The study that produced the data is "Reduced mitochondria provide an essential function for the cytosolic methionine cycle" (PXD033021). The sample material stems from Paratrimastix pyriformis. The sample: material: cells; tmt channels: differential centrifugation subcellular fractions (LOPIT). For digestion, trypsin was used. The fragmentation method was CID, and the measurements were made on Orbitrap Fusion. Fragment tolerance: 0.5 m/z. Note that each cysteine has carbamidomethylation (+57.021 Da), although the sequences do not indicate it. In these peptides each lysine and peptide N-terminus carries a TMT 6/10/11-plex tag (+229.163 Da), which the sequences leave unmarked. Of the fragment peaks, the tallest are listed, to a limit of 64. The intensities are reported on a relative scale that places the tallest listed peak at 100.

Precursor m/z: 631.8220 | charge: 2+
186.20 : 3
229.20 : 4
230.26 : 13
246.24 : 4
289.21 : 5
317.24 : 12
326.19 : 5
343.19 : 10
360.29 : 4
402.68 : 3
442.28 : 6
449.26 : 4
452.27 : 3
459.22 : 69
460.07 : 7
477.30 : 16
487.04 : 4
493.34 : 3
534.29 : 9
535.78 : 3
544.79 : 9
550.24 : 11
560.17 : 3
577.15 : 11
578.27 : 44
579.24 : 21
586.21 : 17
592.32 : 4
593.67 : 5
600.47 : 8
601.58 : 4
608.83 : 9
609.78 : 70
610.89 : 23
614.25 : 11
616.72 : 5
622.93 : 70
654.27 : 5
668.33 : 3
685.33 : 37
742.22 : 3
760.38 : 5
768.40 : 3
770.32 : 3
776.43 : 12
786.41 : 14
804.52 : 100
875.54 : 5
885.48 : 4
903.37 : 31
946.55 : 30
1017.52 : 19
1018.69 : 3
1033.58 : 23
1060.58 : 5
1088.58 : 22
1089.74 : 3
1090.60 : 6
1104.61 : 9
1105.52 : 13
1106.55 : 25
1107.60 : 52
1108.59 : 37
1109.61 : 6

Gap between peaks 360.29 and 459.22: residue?
That is a gap of 98.93, so it matches valine (V) (residue mass 99.07).

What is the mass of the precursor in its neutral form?
1261.629 Da, the result of (m/z minus 1.00728) times 2.

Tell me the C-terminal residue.
The residue is arginine (R).

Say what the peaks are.
y2-17: 229.20
y4^2+: 230.26
y2: 246.24
a1: 289.21
b1: 317.24
y3-17 or y6^2+: 343.19
y3: 360.29
y4-17: 442.28
a2: 449.26
y4: 459.22
y4 isotope: 460.07
b2: 477.30
a3: 550.24
b3: 578.27
b3 isotope: 579.24
parent-18^2+: 622.93
y6-17: 668.33
y6: 685.33
y7-18: 768.40
a5: 776.43
y7: 786.41
b5: 804.52
a6: 875.54
b6-18: 885.48
b6: 903.37
y8: 946.55
b7: 1017.52
b7 isotope: 1018.69
a8: 1060.58
b8: 1088.58
b8 isotope: 1089.74

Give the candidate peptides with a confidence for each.
SCTPEVNAR
Estimated confidence: 0.99
Other candidates: none close

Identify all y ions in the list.
y2, y3, y4, y6, y7 and y8.

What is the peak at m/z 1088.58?
m/z 1088.58 represents b8, namely the first 8 residues (SCTPEVNA), charge 1+.

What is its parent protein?
F-box domain-containing protein (PAPYR_1575, A0ABQ8UTY9), residues 268 to 276.